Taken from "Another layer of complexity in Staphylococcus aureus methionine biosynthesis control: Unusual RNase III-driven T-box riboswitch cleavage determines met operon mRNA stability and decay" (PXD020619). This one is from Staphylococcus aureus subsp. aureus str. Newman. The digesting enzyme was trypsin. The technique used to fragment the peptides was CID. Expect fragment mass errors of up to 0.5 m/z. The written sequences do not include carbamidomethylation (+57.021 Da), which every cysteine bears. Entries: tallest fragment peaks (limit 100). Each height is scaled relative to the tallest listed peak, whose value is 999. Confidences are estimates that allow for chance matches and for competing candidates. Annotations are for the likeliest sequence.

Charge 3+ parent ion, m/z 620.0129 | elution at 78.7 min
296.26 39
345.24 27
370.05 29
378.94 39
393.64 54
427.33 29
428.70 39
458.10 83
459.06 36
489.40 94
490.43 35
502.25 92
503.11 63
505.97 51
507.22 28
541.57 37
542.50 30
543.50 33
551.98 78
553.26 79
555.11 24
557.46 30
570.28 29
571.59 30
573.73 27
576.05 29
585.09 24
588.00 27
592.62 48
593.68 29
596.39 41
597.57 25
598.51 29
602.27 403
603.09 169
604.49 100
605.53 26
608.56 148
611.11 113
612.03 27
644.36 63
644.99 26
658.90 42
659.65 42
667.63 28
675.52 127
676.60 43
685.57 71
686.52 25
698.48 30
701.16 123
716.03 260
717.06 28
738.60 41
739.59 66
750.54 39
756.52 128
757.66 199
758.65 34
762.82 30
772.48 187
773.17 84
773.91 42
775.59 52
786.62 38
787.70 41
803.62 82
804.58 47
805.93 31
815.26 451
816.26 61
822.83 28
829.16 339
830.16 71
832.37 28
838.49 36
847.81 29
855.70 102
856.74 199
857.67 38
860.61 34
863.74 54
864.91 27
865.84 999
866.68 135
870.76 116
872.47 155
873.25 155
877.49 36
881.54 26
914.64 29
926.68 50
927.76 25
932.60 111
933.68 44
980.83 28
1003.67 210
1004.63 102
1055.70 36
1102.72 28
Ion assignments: no ion series assigned
Best candidate: no reliable match
Neutral mass: 1857.017 Da